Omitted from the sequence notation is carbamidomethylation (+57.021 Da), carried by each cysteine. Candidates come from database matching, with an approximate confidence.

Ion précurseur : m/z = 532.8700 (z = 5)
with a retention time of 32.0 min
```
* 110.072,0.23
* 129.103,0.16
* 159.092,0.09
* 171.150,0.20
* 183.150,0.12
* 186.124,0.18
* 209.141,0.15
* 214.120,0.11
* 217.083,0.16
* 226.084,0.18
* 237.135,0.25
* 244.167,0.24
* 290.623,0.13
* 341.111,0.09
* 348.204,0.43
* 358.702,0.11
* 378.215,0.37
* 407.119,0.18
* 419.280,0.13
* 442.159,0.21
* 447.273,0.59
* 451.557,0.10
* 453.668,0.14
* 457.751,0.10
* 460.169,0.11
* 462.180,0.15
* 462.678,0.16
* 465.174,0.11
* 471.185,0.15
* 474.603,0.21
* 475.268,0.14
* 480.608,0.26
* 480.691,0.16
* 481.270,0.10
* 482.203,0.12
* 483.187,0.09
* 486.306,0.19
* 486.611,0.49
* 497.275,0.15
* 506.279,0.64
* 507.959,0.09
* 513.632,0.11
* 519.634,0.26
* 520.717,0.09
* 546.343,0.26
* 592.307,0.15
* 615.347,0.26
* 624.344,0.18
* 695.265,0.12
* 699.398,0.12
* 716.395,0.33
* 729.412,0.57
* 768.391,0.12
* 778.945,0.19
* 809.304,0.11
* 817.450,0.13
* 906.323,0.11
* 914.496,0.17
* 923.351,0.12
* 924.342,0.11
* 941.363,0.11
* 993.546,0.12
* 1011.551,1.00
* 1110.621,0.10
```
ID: ENDM[Oxidation]SPSNNVVPIHVPPTTENKPK
Confidence: 0.90
Chemical formula: C113H182N32O40S
Error: +8.4 ppm
Cleavages seen: 11 of 23
Protein: Ras-related protein Rab-11A (RAB11A, P62491)
Protein's organism: Homo sapiens
Observed mass: 2659.314 Da
Peak identities:
m/z 244.167: y2
m/z 486.306: y4
m/z 615.347: y5
m/z 716.395: y6
m/z 358.702: y6 2+
m/z 817.450: y7
m/z 914.496: y8
m/z 457.751: y8 2+
m/z 1011.551: y9
m/z 506.279: y9 2+
m/z 1110.621: y10
m/z 624.344: y11 2+
m/z 729.412: y13 2+
m/z 486.611: y13 3+
m/z 778.945: y14 2+
m/z 519.634: y14 3+
m/z 129.103: y1-H2O
m/z 993.546: y9-H2O
m/z 497.275: y9-H2O 2+
m/z 226.084: b2-H2O
m/z 341.111: b3-H2O
m/z 442.159: b4-CH4SO
m/z 941.363: b9-CH4SO
m/z 186.124: int(NV-CO)
m/z 209.141: int(HV-CO)
m/z 214.120: int(NV)
m/z 237.135: int(HV)
m/z 348.204: int(PIH)
m/z 447.273: int(VPIH)
m/z 110.072: immonium H

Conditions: The sample was sourced from Homo sapiens. Cleavage enzyme: trypsin. Fragmentation | HCD.